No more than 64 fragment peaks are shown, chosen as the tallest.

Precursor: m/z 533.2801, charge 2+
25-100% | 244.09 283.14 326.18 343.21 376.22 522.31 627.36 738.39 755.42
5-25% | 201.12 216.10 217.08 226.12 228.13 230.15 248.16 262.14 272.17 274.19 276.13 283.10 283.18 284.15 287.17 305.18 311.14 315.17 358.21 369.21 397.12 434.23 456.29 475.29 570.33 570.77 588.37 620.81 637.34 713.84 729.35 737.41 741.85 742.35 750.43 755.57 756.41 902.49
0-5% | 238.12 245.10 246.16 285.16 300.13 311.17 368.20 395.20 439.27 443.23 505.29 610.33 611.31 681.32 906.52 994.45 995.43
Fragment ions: 246.16: y2; 300.13: int QGN; 311.14: b2; 326.18: y3-17; 343.21: y3; 439.27: y4-17; 443.23: y8-17^2; 456.29: y4; 570.33: y5; 610.33: y6-17; 627.36: y6; 738.39: y7-17; 755.42: y7; 902.49: y8
Sequence: YFQGNLPAR [99%]
PTMs: none | Elemental formula: C49H72N14O13 | Calculated monoisotopic mass: 1064.5403 Da | Precursor error: +5.0 ppm | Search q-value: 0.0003 | Taxon: Rattus norvegicus | Neutral mass: 1064.546 Da | Specificity: one end was not made by the enzyme

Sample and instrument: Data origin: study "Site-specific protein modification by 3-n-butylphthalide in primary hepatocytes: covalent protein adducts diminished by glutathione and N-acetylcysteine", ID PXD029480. Organism of origin: Rattus norvegicus. Digestion: trypsin. Source instrument: Q Exactive HF-X.